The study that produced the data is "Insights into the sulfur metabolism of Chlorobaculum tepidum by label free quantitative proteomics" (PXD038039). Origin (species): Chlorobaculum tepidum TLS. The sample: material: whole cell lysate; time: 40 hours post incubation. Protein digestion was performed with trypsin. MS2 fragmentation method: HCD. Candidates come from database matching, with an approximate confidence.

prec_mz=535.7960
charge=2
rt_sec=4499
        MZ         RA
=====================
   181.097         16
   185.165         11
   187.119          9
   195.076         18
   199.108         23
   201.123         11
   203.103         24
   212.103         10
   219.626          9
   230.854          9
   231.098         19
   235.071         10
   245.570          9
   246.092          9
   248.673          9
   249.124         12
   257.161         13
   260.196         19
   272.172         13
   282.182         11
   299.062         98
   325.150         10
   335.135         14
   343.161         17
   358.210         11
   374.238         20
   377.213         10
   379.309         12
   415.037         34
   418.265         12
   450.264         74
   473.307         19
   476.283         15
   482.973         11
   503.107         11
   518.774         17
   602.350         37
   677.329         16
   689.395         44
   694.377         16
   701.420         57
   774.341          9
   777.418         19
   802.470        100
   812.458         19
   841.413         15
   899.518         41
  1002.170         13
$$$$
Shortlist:
1. GNPTVEVNLK, 99%
PTMs: none
Formula: C46H79N13O16
Theoretical neutral mass: 1069.5768 Da
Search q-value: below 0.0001
Protein match: Enolase 1 (eno1, Q8KB35)
Protein's organism: Chlorobaculum tepidum
Measured neutral mass: 1069.577 Da
Matched peaks: y2 260.196, int(EVN-H2O) 325.150, int(EVN) 343.161, y3 374.238, y8++ 450.264, y4 473.307, y5 602.350, y6 701.420, y7 802.470, y8 899.518